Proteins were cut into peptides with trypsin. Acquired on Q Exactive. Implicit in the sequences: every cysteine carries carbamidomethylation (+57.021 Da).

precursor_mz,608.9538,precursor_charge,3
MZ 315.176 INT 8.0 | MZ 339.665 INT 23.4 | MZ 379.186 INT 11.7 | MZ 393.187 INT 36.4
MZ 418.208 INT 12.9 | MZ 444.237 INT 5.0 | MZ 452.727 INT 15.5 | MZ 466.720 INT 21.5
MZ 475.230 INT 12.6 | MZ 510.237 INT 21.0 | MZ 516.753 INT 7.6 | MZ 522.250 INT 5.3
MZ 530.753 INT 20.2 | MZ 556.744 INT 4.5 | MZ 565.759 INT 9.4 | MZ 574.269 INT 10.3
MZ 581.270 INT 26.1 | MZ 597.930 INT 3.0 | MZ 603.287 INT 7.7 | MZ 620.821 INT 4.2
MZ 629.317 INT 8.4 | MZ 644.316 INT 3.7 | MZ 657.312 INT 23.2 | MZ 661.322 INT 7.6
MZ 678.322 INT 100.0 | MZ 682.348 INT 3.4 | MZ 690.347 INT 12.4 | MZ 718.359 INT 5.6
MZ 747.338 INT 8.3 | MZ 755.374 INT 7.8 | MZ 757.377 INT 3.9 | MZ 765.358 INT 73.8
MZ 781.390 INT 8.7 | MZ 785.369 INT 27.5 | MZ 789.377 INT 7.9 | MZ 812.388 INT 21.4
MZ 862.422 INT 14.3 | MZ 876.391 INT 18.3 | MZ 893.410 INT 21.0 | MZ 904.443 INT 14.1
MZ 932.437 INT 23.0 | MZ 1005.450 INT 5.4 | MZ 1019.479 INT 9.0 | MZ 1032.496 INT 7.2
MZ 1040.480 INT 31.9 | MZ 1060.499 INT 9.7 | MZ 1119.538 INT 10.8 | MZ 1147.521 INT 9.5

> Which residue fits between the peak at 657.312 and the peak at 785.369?
A gap of 128.057 fits glutamine (Q), residue mass 128.059.

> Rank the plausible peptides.
  TDRHFQFQSPYEGGR (almost certain)

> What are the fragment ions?
- 418.208: y4
- 581.270: y5
- 678.322: y6
- 339.665: y6^2+
- 765.358: y7
- 893.410: y8
- 1040.480: y9
- 510.237: b4
- 657.312: b5
- 785.369: b6
- 393.187: b6^2+
- 932.437: b7
- 466.720: b7^2+
- 1060.499: b8
- 530.753: b8^2+
- 1147.521: b9
- 574.269: b9^2+
- 747.338: y7-H2O
- 876.391: y8-NH3
- 565.759: b9-NH3^2+
- 629.317: a5
- 757.377: a6
- 904.443: a7
- 1032.496: a8
- 1119.538: a9

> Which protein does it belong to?
Oleosin 21.2 kDa (At5g40420, Q39165), residues 10 to 24.

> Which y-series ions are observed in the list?
y4, y5, y6, y7, y8 and y9.

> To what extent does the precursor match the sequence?
The error is +3.1 ppm relative to the theoretical m/z of 608.9519.

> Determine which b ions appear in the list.
b4, b5, b6, b7, b8 and b9.